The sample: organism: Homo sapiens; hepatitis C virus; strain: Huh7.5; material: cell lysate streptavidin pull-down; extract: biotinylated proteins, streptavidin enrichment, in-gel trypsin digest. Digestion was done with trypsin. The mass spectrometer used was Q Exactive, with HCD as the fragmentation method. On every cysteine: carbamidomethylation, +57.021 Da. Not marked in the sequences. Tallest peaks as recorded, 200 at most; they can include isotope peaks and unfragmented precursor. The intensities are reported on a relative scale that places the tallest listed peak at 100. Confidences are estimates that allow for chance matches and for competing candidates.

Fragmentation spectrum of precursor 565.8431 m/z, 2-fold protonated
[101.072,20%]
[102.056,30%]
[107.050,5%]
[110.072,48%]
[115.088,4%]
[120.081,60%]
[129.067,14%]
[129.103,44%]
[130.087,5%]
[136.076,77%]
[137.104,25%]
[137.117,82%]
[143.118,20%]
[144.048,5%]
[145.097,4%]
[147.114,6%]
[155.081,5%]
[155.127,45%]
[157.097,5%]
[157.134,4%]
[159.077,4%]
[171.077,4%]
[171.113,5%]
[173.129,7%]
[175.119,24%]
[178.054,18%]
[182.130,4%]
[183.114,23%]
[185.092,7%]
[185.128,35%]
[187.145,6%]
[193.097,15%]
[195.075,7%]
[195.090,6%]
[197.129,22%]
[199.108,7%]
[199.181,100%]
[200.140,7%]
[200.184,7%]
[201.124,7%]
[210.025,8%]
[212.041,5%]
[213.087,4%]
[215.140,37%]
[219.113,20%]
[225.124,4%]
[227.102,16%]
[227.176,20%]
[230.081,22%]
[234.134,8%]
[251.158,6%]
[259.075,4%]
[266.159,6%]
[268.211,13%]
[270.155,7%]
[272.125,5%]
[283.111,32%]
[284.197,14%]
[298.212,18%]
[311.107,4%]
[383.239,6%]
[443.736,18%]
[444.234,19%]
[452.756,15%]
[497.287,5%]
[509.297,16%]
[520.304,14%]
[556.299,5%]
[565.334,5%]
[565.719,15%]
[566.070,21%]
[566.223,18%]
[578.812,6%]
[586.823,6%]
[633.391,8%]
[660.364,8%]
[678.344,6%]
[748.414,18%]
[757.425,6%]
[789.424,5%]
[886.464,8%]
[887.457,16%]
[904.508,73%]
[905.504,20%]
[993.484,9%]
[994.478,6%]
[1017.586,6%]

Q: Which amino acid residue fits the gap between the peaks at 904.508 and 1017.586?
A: Observed 113.078, residue mass 113.084, matched to leucine or isoleucine (L/I).

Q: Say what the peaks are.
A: 155.127 y1, 270.155 y2, 520.304 y4, 633.391 y5, 748.414 y6, 904.508 y8, 452.756 y8(2+), 1017.586 y9, 509.297 y9(2+), 227.176 b2, 284.197 b3, 137.117 y1-18, 199.181 a2, 272.125 internal-GVD, 200.184 a2 iso1, 905.504 y8 iso1

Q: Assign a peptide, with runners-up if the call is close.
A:
  IIGVDINK[Label:13C(6)15N(2)]DK[Label:13C(6)15N(2)]	99%

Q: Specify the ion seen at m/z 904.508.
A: m/z 904.508 = y8; the last 8 residues (GVDINKDK), charge 1+.

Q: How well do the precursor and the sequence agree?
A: Using the theoretical m/z of 565.8412, one obtains an error of +3.4 ppm.

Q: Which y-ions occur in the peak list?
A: y1, y2, y4, y5, y6, y8 and y9.

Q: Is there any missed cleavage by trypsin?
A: No.